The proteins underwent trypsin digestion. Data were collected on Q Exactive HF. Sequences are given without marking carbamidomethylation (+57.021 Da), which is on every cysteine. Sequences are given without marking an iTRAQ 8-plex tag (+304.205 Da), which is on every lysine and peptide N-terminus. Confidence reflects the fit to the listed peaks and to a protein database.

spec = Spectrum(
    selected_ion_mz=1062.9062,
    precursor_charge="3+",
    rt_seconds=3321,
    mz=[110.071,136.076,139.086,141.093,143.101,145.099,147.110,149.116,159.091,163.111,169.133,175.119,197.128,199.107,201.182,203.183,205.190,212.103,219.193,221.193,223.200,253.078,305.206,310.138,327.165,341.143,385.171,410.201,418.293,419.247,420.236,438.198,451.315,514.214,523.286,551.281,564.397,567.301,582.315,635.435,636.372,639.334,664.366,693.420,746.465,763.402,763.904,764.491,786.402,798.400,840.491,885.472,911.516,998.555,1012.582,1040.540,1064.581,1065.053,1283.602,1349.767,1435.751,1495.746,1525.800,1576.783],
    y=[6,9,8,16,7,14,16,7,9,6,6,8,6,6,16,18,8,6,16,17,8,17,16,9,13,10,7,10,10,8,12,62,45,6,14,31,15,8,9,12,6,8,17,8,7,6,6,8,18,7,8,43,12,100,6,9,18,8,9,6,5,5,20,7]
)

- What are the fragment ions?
  - 451.315: y1
- 564.397: y2
- 635.435: y3
- 764.491: y4
- 1012.582: y6
- 1525.800: y11
- 763.402: y11 2+
- 419.247: b1
- 582.315: b2
- 639.334: b3
- 786.402: b4
- 885.472: b5
- 998.555: b6
- 1435.751: b10
- 746.465: y4-H2O
- 310.138: int. PPD
- 341.143: int. PDQ
- 385.171: int. PTGE
- 438.198: int. PPDQ
- 514.214: int. PTGEE
- 551.281: int. PPDQI
- 664.366: int. PPDQII
- 136.076: Imm-Y
- 763.904: y11 2+ M+1

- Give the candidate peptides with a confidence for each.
  1) NYGFVLPPDQIIPTGEETFEALK - confident, 99%

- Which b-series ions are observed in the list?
  b1, b2, b3, b4, b5, b6 and b10.